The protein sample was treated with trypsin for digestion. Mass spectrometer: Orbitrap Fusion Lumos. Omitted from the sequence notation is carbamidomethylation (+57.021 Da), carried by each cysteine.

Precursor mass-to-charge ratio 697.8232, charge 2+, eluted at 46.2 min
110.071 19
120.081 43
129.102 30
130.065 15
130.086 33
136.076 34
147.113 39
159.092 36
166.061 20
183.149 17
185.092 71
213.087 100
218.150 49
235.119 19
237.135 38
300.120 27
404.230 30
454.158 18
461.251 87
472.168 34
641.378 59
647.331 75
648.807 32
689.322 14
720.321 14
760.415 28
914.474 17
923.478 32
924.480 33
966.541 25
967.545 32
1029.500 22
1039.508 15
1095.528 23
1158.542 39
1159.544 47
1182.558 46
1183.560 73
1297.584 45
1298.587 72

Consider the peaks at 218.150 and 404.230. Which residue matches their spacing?
The gap is 186.080, which matches tryptophan (W), residue mass 186.079.

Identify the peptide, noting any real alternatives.
PDSGDYLWGWAK
Confidence: 99%

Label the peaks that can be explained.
{"y1": 147.113, "y2": 218.150, "y3": 404.230, "y4": 461.251, "y5": 647.331, "y6": 760.415, "y7": 923.478, "y9": 1095.528, "y10": 1182.558, "y11": 1297.584, "b2": 213.087, "b3": 300.120, "b5": 472.168, "y1-H2O": 129.102, "y1-NH3": 130.086, "b5-H2O": 454.158, "a2": 185.092, "imm. Y": 136.076, "imm. W": 159.092, "y7 isotope": 924.480, "y11 isotope": 1298.587}

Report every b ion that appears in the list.
b2, b3 and b5.

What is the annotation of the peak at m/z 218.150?
mz=218.150; ion=y2; description=the last 2 residues (AK), charge 1+

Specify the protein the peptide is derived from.
Internalin-like protein (PI172_0305, A0AAD1BGH2), residues 108 to 119; number of other genes with the same peptide: 7.